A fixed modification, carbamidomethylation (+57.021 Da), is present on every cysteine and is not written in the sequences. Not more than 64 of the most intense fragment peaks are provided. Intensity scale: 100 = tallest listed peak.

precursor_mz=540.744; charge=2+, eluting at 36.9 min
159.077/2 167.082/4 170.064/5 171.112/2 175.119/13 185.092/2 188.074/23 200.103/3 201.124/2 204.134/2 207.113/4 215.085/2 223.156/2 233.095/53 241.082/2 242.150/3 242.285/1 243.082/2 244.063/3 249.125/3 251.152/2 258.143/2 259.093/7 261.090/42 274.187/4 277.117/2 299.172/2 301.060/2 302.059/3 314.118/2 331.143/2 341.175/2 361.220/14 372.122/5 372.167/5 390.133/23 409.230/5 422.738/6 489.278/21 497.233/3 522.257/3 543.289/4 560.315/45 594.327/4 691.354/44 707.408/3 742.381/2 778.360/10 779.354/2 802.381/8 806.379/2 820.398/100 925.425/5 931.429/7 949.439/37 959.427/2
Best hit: MEEMAQSVR (99%)
Formula: C42H73N13O16S2; Calculated mass: 1079.4740 Da; Matched intensity: 77%; Bonds covered: 8 of 8; From protein: NADH-quinone oxidoreductase subunit C/D 2 (nuoC2, O67335); Neutral mass: 1079.473 Da; Order not fixed by the main ion series: none
Explained peaks: y1 175.119, y2 274.187, y3 361.220, y4 489.278, y5 560.315, y6 691.354, y7 820.398, y8 949.439, b2 261.090, b3 390.133, y5-NH3 543.289, y7-H2O 802.381, y8-H2O 931.429, b2-H2O 243.082, b3-H2O 372.122, a2 233.095, internal AQ 200.103, internal EE-H2O 241.082, internal EE 259.093, internal MAQ 331.143

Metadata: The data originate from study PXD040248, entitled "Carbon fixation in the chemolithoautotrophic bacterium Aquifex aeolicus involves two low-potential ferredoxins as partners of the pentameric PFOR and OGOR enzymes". Sampled organism(s): Aquifex aeolicus. The sample: strain: VF5; material: cells; medium: SME mineral medium with thiosulfate under H2/CO2; time: late exponential phase; extract: total protein extract (5% SDS), S-Trap digestion. Cleavage enzyme: trypsin. Which instrument and fragmentation? Q Exactive and HCD.